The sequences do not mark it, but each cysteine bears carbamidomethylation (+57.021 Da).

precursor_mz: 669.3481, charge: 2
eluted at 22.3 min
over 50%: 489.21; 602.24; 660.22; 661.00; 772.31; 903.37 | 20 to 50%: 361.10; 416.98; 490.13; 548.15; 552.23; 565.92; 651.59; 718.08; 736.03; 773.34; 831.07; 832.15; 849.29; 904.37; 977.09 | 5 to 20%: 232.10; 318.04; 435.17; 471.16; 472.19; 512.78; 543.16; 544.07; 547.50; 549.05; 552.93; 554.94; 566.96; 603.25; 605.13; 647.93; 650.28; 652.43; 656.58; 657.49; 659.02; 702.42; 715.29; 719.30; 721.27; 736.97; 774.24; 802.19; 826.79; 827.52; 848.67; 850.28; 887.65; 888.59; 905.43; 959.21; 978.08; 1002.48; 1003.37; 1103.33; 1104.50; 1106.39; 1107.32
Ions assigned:
232.10  y2 +GR
361.10  y3 +E
489.21  y4 +Q
602.24  y5 +L
715.29  y6 +L
772.31  y7 +G
903.37  y8 +M
1002.48  y9 +V
1103.33  y10 +T
552.23  y10++
435.17  b4
849.29  b8
1106.39  b10 +QE
471.16  y4-H2O
318.04  b3-H2O
548.15  b5-H2O
605.13  b6-H2O
660.22  precursor-H2O++
490.13  y4 iso1
549.05  b5-H2O iso1
603.25  y5 iso1
773.34  y7 iso1
850.28  b8 iso1
904.37  y8 iso1
1104.50  y10 iso1
1107.32  b10 iso1
Peptide call: YATVMGLLQEGR, 0.99
Calculated monoisotopic mass: 1336.6809 Da | Precursor error: +0.5 ppm | Explained intensity: 57% | Bond coverage: 9 of 11 | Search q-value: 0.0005 | Protein match: Cell division protein FtsA (ftsA, A0A1C0XL85) | Protein positions: 368-379 | Measured neutral mass: 1336.682 Da | Order not fixed by the main ion series: Y1-A2, G11-R12

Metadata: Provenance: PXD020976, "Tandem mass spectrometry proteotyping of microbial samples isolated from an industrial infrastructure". Proteolysis: trypsin. Instrument of acquisition: LTQ Orbitrap. Low-resolution MS/MS; allow 0.5 m/z on fragment masses.